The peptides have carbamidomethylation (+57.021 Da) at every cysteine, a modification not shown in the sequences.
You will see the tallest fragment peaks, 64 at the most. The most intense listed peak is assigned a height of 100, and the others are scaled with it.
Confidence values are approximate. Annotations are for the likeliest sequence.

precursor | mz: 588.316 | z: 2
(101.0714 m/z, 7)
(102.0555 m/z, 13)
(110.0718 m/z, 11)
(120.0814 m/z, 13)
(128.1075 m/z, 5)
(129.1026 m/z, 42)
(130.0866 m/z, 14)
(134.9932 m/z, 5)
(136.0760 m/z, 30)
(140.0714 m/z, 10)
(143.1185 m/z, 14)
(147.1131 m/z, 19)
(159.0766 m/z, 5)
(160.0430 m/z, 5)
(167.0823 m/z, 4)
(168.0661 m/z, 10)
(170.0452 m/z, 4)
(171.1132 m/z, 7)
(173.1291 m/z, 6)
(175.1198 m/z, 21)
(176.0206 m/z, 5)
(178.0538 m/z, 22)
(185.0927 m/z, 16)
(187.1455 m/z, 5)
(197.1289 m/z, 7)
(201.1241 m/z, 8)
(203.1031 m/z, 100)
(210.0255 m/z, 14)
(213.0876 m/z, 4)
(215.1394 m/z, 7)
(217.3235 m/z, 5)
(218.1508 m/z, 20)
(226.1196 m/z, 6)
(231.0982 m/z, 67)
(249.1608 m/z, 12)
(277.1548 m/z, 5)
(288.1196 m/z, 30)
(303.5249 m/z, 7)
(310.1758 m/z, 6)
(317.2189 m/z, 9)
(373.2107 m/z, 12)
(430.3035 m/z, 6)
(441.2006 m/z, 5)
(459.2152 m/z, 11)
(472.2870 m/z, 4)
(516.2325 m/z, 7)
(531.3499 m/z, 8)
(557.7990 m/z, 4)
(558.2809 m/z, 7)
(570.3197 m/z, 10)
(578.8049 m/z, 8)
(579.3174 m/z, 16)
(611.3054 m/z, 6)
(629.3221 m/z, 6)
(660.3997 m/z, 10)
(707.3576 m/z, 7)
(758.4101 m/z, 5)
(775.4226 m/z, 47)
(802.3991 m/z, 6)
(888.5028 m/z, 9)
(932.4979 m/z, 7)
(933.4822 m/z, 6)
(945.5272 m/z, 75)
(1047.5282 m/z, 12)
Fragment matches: imm(E) (102.0555), y1-H2O (129.1026), y1-NH3 (130.0866), internal-GI-CO (143.1185), y1 (147.1131), internal-GI (171.1132), internal-TL-CO (187.1455), internal-TL-H2O (197.1289), y2-NH3 (201.1241), a2 (203.1031), b2-H2O (213.0876), internal-TL (215.1394), y2 (218.1508), b2 (231.0982), b3 (288.1196), y3 (317.2189), y4 (430.3035), b5 (516.2325), y5 (531.3499), y6 (660.3997), y7 (775.4226), y8 (888.5028), y9 (945.5272)
Call: SE[+14.0157]GIDETLVAK (very likely, 85%)
Elemental formula: C50H86N12O20
Matched intensity: 59%
Protein: Aldo/keto reductase (KB449_29260, A0ABT6TQE8)
Residues: 252-262
Precursor neutral mass: 1174.617 Da

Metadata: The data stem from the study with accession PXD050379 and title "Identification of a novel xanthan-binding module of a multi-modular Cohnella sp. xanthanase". Material from Cohnella sp. was analysed. Sample details: strain: 56 VKM B-36720; genome: JAZDQE000000000; material: culture supernatant (secretome); extract: in-gel tryptic digest. The digestion used trypsin. The instrument in this experiment was Q Exactive HF; ions were fragmented by HCD.